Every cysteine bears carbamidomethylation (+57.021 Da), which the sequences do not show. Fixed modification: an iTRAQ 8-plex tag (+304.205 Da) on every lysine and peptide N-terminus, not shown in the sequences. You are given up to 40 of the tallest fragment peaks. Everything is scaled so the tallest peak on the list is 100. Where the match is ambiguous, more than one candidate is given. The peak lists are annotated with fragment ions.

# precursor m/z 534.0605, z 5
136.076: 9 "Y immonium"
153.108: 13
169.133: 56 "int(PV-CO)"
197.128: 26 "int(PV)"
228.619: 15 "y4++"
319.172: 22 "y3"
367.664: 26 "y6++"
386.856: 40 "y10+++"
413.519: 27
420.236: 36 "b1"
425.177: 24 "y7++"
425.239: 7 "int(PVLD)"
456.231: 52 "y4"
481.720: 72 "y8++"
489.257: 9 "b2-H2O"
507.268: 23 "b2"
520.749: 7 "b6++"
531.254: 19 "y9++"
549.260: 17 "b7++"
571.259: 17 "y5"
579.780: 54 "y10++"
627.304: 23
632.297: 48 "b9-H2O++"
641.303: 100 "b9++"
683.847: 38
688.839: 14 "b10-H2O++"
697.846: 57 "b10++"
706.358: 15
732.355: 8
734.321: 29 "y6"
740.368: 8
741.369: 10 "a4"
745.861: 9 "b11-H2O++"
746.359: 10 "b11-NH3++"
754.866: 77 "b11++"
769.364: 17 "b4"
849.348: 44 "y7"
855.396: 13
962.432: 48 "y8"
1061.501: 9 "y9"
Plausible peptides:
* DSFDDRGPSLNPVLDYDHGSR | 99%
Chemical formula: C107[13C]7H172N33[15N]O40
Calculated mass: 2665.2675 Da
Mass error: -0.5 ppm
Explained intensity: 87%
Bonds covered: 15 of 20
Precursor neutral mass: 2665.266 Da

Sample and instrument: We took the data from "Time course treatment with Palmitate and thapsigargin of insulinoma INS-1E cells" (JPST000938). The sample analysed here came from Rattus rattus. Sample details: material: INS-1E insulinoma cells; strain: INS-1E. Digest: trypsin. Spectra were acquired by HCD fragmentation; the instrument was LTQ Orbitrap Velos.